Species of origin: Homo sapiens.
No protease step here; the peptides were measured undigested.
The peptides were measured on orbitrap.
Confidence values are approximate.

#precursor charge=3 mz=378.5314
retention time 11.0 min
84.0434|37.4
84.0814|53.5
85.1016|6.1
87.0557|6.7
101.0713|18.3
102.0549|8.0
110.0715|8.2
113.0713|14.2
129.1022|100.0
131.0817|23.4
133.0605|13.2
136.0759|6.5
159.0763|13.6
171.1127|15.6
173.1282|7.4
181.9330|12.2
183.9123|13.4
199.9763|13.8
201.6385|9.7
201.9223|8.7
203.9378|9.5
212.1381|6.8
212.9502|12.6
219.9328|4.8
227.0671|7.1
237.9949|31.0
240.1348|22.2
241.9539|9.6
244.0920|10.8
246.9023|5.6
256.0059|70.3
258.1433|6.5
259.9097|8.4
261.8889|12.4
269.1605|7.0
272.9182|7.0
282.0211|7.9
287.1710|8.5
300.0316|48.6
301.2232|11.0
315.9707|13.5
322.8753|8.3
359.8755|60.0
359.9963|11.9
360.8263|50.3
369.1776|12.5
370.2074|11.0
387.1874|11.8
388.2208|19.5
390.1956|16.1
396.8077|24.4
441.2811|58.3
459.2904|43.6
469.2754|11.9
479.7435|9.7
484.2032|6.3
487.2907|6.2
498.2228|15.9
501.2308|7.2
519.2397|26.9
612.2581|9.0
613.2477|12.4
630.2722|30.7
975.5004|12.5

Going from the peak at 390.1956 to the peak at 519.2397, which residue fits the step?
The separation is 129.0441, consistent with glutamate (E) at residue mass 129.0426.

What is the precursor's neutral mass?
Applying (m/z − 1.00728) × 3 yields 1132.572 Da.

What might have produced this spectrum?
GTKTVQEKEN
Estimated probability: 0.99

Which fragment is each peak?
* 133.0605 = y1
* 390.1956 = y3
* 519.2397 = y4
* 975.5004 = y8
* 159.0763 = b2
* 287.1710 = b3
* 388.2208 = b4
* 487.2907 = b5
* 244.0920 = y2-H2O
* 501.2308 = y4-H2O
* 630.2722 = y5-NH3
* 479.7435 = y8-NH3²⁺
* 269.1605 = b3-H2O
* 370.2074 = b4-H2O
* 469.2754 = b5-H2O
* 131.0817 = a2
* 459.2904 = a5
* 84.0434 = immonium E-H2O
* 84.0814 = immonium K-NH3
* 87.0557 = immonium N
* 101.0713 = immonium Q
* 102.0549 = immonium E

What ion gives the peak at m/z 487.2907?
Assignment for m/z 487.2907: b5, i.e. the first 5 residues (GTKTV), charge 1+.

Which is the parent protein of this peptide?
Large ribosomal subunit protein uL2 (RPL8, P62917), residues 248 to 257.

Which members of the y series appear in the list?
y1, y3, y4 and y8.

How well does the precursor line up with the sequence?
Calculation gives m/z 378.5314, hence an error of 0.0 ppm.